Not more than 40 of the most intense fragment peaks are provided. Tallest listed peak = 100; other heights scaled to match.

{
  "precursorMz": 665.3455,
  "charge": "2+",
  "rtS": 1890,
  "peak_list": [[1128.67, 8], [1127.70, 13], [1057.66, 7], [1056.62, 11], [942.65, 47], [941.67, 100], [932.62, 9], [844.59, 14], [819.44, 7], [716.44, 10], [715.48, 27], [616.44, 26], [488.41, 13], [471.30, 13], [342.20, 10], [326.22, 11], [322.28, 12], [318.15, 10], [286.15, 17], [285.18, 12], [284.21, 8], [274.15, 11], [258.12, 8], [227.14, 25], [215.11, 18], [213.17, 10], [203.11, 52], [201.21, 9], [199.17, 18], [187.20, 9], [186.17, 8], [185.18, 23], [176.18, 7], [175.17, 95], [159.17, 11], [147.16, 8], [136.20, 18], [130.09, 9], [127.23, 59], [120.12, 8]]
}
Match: AMADPEVQSILR
ID confidence: 99%
Modifications: none | Formula: C56H96N16O19S | Theoretical neutral mass: 1328.6758 Da | Intensity explained: 59% | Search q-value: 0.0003 | Observed mass: 1328.676 Da
Assignments: 488.41 is y4; 616.44 is y5; 715.48 is y6; 844.59 is y7; 941.67 is y8; 1056.62 is y9; 1127.70 is y10; 203.11 is b2; 274.15 is b3; 185.18 is b2-H2O; 175.17 is y1 or a2; 471.30 is y4-NH3 or y8 2+; 716.44 is y6 iso1; 942.65 is y8 iso1; 1057.66 is y9 iso1; 1128.67 is y10 iso1

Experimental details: Sample: Apis mellifera. Digest: trypsin. MS2 spectra: HCD, acquired on Orbitrap Exploris 240. Expect fragment mass errors of up to 0.5 m/z.